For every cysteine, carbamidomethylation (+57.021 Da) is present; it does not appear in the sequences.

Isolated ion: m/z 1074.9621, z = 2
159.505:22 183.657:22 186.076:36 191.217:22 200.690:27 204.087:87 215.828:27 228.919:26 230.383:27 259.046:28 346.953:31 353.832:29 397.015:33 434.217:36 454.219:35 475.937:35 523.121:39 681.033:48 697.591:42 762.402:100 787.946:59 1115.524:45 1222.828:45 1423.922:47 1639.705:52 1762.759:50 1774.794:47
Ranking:
1. EKEHCDSEGEADAFDPGKK | 0.60
Observed mass: 2147.910 Da
What each peak is: y7 (762.40), y16 (1762.76)

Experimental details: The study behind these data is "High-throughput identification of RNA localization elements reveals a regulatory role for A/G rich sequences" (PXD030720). The sample under study is from Mus musculus. The study identifies RNA sequence elements in mouse 3′ UTRs that direct transcripts to neurites, using a massively parallel reporter assay in neuronal cell lines. Proteins binding the identified localization elements were found by pull-down with desthiobiotinylated RNA probes from lysates of differentiated CAD or N2a cells, followed by LC-MS/MS. Conditions of this sample: material: RNA pull-down eluate from differentiated neuronal cell lysate; extract: desthiobiotinylated RNA affinity purification. Protein cleavage by trypsin. For these measurements the instrument was Q Exactive HF. Multiply charged fragments may be listed at their singly charged m/z, since the data were charge-deconvoluted.